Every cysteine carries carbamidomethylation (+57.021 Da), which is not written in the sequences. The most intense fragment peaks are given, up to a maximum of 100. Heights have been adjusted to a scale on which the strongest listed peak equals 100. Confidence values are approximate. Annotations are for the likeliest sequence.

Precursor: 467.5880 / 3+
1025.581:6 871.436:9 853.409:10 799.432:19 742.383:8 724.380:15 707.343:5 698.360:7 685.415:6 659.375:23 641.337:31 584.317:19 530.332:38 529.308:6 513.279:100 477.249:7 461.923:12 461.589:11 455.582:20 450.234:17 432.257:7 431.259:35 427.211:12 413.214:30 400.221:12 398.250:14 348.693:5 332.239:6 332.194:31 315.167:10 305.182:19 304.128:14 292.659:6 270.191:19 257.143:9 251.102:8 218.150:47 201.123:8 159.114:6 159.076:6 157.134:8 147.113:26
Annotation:
mz,ion
147.113,y1 +K
218.150,y2 +A
332.194,y3 +N
431.259,y4 +V
530.332,y5 +V
659.375,y6 +E
270.191,b2 +RI
398.250,b3 +Q
513.279,b4 +D
257.143,b4++
584.317,b5 +A
292.659,b5++
641.337,b6 +G
742.383,b7 +T
871.436,b8 +E
201.123,y2-NH3
315.167,y3-NH3
799.432,y8-H2O
400.221,y8-H2O++
724.380,b7-H2O
853.409,b8-H2O
427.211,b8-H2O++
461.589,precursor-H2O+++
159.076,internal GT
461.923,precursor-H2O+++ M+1
Best hit: RIQDAGTEVVNAK
Estimated confidence: firm, 99%
PTMs: none; Elemental formula: C58H101N19O21; Mass error: +0.2 ppm; Explained intensity: 75%; Cleavages seen: 11 of 12; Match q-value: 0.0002; Observed mass: 1399.742 Da; Residues whose order the peaks leave open: R1-I2

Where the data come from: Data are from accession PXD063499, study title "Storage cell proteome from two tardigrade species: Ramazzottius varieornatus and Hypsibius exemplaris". The study's record names Ramazzottius varieornatus and Hypsibius exemplaris. Sample conditions: material: storage cells; treatment: starved 48 h. Proteins were digested with trypsin. Fragmentation: HCD; instrument: Orbitrap Exploris 480.